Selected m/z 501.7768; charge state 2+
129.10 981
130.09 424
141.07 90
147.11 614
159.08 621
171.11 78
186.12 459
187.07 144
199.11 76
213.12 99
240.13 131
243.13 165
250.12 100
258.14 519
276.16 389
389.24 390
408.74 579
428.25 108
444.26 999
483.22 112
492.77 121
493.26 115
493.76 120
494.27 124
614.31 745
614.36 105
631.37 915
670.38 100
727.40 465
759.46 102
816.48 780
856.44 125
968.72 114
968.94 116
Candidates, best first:
1) DAGKEILEK (99%)
PTMs: none | Elemental formula: C43H75N11O16 | Calculated monoisotopic mass: 1001.5393 Da | Error: -0.3 ppm | Intensity explained: 91% | Cleavages seen: 7 of 8 | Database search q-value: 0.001 | Protein's organism: Spironucleus salmonicida | Precursor neutral mass: 1001.539 Da | Residues the ladder does not order: E5-I6
Marked peaks: 129.10 [y(1)-H2O]; 130.09 [y(1)-NH3]; 147.11 [y(1)]; 159.08 [a(2)]; 186.12 [GK internal]; 187.07 [b(2)]; 243.13 [EI internal]; 258.14 [y(2)-H2O]; 276.16 [y(2)]; 389.24 [y(3)]; 408.74 [y(7)^2+]; 428.25 [GKEI internal]; 444.26 [y(8)^2+]; 483.22 [b(5)-H2O]; 492.77 [precursor-H2O^2+]; 493.26 [precursor-NH3^2+]; 493.76 [precursor-NH3^2+ iso1]; 494.27 [precursor-NH3^2+ iso2]; 614.31 [b(6)]; 631.37 [y(5)]; 727.40 [b(7)]; 759.46 [y(6)]; 816.48 [y(7)]; 856.44 [b(8)]

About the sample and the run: Sample species: Spironucleus salmonicida. Native anti-HA co-immunoprecipitation from wild-type and HA-CHC transgenic S. salmonicida trophozoites without cross-linking; SDS-PAGE, Instant blue staining, in-gel trypsin digestion; label-free LC-MS/MS on Orbitrap Fusion Lumos; Scaffold spectral-count filtering. Sample details: extract: native anti-HA co-immunoprecipitation eluate. Peptides were produced with trypsin as the protease. Instrument used: Orbitrap Fusion Lumos.